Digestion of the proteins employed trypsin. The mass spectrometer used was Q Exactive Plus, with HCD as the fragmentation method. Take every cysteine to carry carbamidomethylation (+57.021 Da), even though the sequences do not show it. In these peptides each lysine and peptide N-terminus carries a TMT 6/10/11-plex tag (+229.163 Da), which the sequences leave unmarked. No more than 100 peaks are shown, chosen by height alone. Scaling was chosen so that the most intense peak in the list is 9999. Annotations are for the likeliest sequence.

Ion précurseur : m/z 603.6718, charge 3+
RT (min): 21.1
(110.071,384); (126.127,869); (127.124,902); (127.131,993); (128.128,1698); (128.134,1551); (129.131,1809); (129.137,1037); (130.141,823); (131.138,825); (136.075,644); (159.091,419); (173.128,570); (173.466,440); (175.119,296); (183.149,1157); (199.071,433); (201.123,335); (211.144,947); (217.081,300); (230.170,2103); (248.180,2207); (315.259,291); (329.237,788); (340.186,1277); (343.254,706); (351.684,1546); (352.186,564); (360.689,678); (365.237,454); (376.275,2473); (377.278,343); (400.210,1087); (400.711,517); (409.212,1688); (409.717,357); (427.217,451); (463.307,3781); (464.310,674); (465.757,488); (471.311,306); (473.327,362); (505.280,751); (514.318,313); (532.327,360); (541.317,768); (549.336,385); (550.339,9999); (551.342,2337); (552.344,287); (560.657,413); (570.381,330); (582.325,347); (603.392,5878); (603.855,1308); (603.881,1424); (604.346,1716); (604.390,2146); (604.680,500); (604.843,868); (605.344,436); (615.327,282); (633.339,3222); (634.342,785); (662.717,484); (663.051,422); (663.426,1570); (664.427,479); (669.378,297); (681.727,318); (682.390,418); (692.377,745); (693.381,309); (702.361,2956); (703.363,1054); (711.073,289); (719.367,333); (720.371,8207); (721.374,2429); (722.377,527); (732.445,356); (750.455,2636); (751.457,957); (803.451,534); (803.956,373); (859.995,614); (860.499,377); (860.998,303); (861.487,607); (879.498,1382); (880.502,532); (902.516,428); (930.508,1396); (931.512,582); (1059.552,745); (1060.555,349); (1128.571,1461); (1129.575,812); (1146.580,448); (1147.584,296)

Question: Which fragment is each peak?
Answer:
ion	m/z
tag reporter	126.127
tag reporter	127.124
tag reporter	127.131
tag reporter	128.128
tag reporter	128.134
tag reporter	129.131
tag reporter	129.137
tag reporter	130.141
tag reporter	131.138
internal-SL-CO	173.128
internal-PL-CO	183.149
internal-ES-H2O	199.071
internal-SL	201.123
internal-PL	211.144
internal-ES	217.081
intact tag	230.170
internal-PLE	340.186
y1	376.275
y1 isotope	377.278
internal-SPLE	427.217
y2	463.307
y2 isotope	464.310
b3	505.280
y3-H2O	532.327
y3	550.339
y3 isotope	551.342
y3 2nd isotope	552.344
a4	605.344
b4-H2O	615.327
b4	633.339
b4 isotope	634.342
y4	663.426
y4 isotope	664.427
a5	692.377
a5 isotope	693.381
b5-H2O	702.361
b5-H2O isotope	703.363
b5	720.371
b5 isotope	721.374
b5 2nd isotope	722.377
y5-H2O	732.445
y5	750.455
y5 isotope	751.457
y6-H2O	861.487
y6	879.498
y6 isotope	880.502
a7	902.516
b7	930.508
b7 isotope	931.512
b8	1059.552
b8 isotope	1060.555
b9-H2O	1128.571
b9-H2O isotope	1129.575
b9	1146.580
b9 isotope	1147.584

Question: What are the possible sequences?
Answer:
1. SSTQSPLESLSSK: 0.99

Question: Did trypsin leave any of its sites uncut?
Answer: No missed cleavages.

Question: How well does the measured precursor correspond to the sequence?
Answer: The error is +0.1 ppm relative to the theoretical m/z of 603.6717.

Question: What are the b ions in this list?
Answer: b3, b4, b5, b7, b8 and b9.